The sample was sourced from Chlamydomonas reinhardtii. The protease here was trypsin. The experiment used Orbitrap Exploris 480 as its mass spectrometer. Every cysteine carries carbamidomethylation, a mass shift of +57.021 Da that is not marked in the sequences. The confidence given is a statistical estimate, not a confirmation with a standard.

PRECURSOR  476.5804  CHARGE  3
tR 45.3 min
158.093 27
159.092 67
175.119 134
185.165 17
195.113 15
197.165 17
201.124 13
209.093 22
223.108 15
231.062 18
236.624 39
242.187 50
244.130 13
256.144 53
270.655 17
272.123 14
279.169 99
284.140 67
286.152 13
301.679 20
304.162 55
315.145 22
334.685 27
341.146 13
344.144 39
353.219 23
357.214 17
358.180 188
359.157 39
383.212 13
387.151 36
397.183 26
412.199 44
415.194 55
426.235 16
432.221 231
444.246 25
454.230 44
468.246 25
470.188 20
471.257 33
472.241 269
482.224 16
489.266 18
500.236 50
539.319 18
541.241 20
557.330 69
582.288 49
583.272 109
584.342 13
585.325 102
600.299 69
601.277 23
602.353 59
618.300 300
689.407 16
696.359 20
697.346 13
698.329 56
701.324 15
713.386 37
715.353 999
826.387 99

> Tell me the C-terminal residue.
Arginine, R.

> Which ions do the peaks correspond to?
  175.119 y1 +R
  304.162 y2 +E
  432.221 y3 +Q
  618.300 y4 +W
  715.353 y5 +P
  358.180 y5 2+
  242.187 b2 +LK
  357.214 b3 +N[+0.9840]
  472.241 b4 +D
  236.624 b4 2+
  585.325 b5 +I
  713.386 b6 +Q
  158.093 y1-NH3
  286.152 y2-H2O
  415.194 y3-NH3
  601.277 y4-NH3
  697.346 y5-H2O
  698.329 y5-NH3
  826.387 y6-NH3
  454.230 b4-H2O
  696.359 b6-NH3
  444.246 a4
  557.330 a5
  231.062 N[+0.9840]D internal
  244.130 KN[+0.9840] internal
  256.144 PW-CO internal
  284.140 PW internal
  315.145 WQ internal
  344.144 N[+0.9840]DI internal
  359.157 KN[+0.9840]D internal
  412.199 QPW internal
  541.241 PWQE internal
  159.092 immonium W

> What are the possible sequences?
* LKN[+0.9840]DIQPWQER (prob. 98%)